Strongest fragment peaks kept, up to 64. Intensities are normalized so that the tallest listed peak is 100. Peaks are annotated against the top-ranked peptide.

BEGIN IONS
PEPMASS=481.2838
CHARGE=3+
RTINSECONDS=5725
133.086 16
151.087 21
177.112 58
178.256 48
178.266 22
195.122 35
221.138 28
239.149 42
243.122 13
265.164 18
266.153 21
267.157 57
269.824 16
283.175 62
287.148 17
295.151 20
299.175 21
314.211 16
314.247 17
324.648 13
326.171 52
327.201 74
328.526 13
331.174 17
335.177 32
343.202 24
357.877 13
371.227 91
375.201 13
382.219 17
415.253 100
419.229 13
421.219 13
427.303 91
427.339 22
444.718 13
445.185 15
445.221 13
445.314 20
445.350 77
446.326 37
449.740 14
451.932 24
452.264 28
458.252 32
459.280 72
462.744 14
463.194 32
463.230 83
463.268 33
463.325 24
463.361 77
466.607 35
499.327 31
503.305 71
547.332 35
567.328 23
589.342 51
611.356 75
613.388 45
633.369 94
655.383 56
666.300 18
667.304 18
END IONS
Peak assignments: none
First choice: no reliable match
Precursor neutral mass: 1440.830 Da

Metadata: This one is from Homo sapiens. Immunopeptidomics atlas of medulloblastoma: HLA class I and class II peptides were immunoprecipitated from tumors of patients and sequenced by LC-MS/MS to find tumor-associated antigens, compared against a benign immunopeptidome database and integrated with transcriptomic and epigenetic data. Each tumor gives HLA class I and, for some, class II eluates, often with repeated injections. Recorded for this sample: material: brain tumor tissue; clinical group: medulloblastoma; extract: HLA class I immunoprecipitation (W6/32). Keep in mind that nobody digested this sample with a protease before measuring it. Instrument: Orbitrap Fusion Lumos (fragmentation by CID).